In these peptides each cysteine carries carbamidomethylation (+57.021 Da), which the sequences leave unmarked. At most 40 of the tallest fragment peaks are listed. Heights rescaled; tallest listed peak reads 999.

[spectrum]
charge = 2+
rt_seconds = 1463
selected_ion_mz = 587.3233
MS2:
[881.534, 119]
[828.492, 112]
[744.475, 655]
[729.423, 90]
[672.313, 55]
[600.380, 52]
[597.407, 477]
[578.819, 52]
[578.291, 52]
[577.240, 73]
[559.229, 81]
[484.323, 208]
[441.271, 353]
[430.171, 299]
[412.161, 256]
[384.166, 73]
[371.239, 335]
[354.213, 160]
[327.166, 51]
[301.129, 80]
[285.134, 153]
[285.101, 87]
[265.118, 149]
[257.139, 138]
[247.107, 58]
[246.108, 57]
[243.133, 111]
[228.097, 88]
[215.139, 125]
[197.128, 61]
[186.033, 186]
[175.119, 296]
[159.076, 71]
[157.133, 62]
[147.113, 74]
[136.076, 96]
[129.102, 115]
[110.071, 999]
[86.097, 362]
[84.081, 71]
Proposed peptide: EYHFLIPVR
P(correct): 99%
Alternative assignments: none
Mods: none; Molecular formula: C57H84N14O13; Calculated mass: 1172.6342 Da; Precursor mass error: -1.9 ppm; Bonds covered: 6 of 8; From protein: Glutamate dehydrogenase (gdhA, L7VIT7); Protein positions: 39-47; Measured neutral mass: 1172.632 Da; Residues the ladder does not order: E1-Y2, P7-V8
Identified fragments: 175.119 [y1]; 371.239 [y3]; 484.323 [y4]; 597.407 [y5]; 744.475 [y6]; 881.534 [y7]; 441.271 [y7(2+)]; 430.171 [b3]; 577.240 [b4]; 354.213 [y3-NH3]; 412.161 [b3-H2O]; 559.229 [b4-H2O]; 672.313 [b5-H2O]; 265.118 [a2]; 197.128 [internal PV]; 257.139 [internal HF-CO]; 285.134 [internal HF]; 301.129 [internal YH]; 86.097 [L/I immonium]; 110.071 [H immonium]; 136.076 [Y immonium]

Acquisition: A cellulose-degrading, methane-producing microbial consortium (SEM1b) enriched from a biogas reactor was grown on spruce cellulose and sampled over its life cycle at eight time points in triplicate flasks. Metaproteomics, with metatranscriptomics and metabolomics, was used to estimate absolute protein and RNA levels and protein-to-RNA ratios per population over time. Sample details: organism: SEM1b microbial consortium (Ruminiclostridium thermocellum, Coprothermobacter proteolyticus, Methanothermobacter thermautotrophicus and others); material: cells from culture; medium: spruce cellulose medium; time: 13 h. Proteolysis: trypsin. Instrument and fragmentation method: Q Exactive, HCD.